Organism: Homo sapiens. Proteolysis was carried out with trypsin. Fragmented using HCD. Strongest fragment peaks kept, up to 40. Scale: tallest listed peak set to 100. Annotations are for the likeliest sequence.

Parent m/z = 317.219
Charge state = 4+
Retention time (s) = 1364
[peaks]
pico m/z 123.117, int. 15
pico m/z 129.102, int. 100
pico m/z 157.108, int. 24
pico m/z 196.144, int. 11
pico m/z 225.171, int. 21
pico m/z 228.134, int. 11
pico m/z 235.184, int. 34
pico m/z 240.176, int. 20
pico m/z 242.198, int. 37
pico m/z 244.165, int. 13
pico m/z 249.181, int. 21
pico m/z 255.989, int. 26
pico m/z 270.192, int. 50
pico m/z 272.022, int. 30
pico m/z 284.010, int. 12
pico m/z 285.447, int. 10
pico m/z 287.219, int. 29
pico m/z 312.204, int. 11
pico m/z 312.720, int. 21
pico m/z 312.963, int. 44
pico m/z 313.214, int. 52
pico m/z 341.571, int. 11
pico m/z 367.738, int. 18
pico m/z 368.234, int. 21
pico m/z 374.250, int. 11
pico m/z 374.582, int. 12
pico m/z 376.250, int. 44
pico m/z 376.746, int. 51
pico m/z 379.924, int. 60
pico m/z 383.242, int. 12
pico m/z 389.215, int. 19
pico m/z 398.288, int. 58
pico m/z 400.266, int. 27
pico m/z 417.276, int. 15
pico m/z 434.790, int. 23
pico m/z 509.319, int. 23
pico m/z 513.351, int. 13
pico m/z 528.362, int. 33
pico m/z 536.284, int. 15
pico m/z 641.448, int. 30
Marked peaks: y2 244.165, y3 400.266, y4 528.362, y5 641.448, y7(2+) 434.790, b2 270.192, b3 398.288, b4(2+) 249.181, b5(2+) 313.214, b8(3+) 341.571, y1-H2O 129.102, y3-NH3 383.242, y6-NH3(2+) 376.746, b4-H2O(2+) 240.176, a2 242.198, p-H2O(4+) 312.720, p-NH3(4+) 312.963, int. VQ 228.134
Suggested sequence: RLKVQLKRPK
Assignment confidence: 0.99
Close rivals: -
Share of listed intensity explained: 56% | Order taken from the database: R1-L2, P9-K10